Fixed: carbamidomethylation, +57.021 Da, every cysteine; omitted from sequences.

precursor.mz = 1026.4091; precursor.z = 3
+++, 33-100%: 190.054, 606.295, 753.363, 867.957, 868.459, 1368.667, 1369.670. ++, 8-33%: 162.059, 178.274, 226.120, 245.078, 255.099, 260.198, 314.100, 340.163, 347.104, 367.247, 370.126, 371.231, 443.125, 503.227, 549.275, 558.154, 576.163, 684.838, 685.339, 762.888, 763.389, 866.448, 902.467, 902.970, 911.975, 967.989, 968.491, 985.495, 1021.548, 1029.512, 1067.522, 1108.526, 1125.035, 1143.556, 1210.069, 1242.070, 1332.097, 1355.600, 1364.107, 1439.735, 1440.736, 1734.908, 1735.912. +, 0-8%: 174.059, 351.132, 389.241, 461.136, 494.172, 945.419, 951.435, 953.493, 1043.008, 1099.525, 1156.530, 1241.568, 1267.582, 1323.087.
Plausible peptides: {"(ac)-M(ox)EDSM(ox)DM(ox)DMS(ph)PLRPQNYLFGCELK": "85%", "(ac)-M(ox)EDSM(ox)DMDM(ox)S(ph)PLRPQNYLFGCELK": "10%"}
Mods: acetylation on the N-terminus, oxidation on M1, oxidation on M5, oxidation on M7 and phosphorylation on S10 | Formula: C124H194N31O48PS5 | Cleavages seen: 12 of 23
Peak labels, assuming the first: [(260.198, "y2"), (389.241, "y3"), (549.275, "y4"), (606.295, "y5"), (753.363, "y6"), (866.448, "y7"), (1029.512, "y8"), (1143.556, "y9"), (1368.667, "y11"), (684.838, "y11^2"), (762.888, "y12^2"), (1734.908, "y14"), (867.957, "y14^2"), (190.054, "b1"), (371.231, "y3-H2O"), (902.467, "y15-H3PO4^2"), (967.989, "y16-H3PO4^2"), (1156.530, "y19-H3PO4^2"), (255.099, "b2-CH4SO"), (370.126, "b3-CH4SO"), (162.059, "a1"), (226.120, "internal PQ"), (245.078, "internal ED"), (340.163, "internal PQN"), (347.104, "internal GCE"), (367.247, "internal PLR"), (494.172, "internal FGCE"), (503.227, "internal PQNY"), (763.389, "internal PQNYLF"), (685.339, "y11^2 M+1"), (868.459, "y14^2 M+1"), (968.491, "y16-H3PO4^2 M+1"), (1369.670, "y11 M+1"), (1735.912, "y14 M+1")]

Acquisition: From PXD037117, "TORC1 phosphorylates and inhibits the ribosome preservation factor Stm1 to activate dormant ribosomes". The study covers Saccharomyces cerevisiae and Homo sapiens. The sample: extract: phosphopeptides (Fe(III)-IMAC enrichment). MS used: Orbitrap Fusion Lumos.